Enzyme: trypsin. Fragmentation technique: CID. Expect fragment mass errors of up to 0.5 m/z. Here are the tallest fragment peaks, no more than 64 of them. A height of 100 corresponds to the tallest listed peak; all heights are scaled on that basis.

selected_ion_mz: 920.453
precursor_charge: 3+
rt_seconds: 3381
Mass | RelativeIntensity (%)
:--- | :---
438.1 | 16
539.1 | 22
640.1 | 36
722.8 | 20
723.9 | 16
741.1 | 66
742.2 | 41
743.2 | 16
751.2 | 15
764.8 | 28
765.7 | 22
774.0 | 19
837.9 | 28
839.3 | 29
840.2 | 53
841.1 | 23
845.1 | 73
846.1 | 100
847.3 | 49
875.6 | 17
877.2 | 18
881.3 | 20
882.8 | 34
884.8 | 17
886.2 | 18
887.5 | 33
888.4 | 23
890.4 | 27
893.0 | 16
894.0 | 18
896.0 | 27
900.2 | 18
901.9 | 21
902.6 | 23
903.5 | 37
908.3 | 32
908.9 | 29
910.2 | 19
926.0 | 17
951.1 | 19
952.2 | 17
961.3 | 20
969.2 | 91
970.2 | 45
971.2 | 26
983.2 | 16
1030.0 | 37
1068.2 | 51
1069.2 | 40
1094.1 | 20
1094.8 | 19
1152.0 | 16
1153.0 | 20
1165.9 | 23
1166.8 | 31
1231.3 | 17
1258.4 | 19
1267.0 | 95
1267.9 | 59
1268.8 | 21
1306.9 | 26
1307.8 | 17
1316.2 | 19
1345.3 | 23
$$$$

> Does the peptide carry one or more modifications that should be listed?
None to report.

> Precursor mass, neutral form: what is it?
It is 2758.337 Da, since (m/z − 1.00728) × 3 gives that value.

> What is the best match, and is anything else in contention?
1. LISDGSGAHAGWYVNYVEVTTTGPHK: 99%

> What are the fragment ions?
y4 438.1, y5 539.1, y6 640.1, y13²⁺ 722.8, y7 741.1, y7+i 742.2, b15²⁺ 764.8, y8 840.2, y8+i 841.1, y24³⁺ 845.1, b16²⁺ 846.1, y25³⁺ 882.8, b17²⁺ 896.0, y16²⁺ 926.0, y17²⁺ 961.3, y9 969.2, y9+i 970.2, y18²⁺ 1030.0, y10 1068.2, y10+i 1069.2, y20²⁺ 1094.1, y22²⁺ 1165.9, y11 1231.3, y24²⁺ 1267.0, b25²⁺ 1306.9, y12 1345.3

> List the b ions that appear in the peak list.
b15, b16, b17 and b25.

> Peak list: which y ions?
y4, y5, y6, y7, y8, y9, y10, y11, y12, y13, y16, y17, y18, y20, y22, y24 and y25.

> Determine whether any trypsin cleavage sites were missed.
No, none.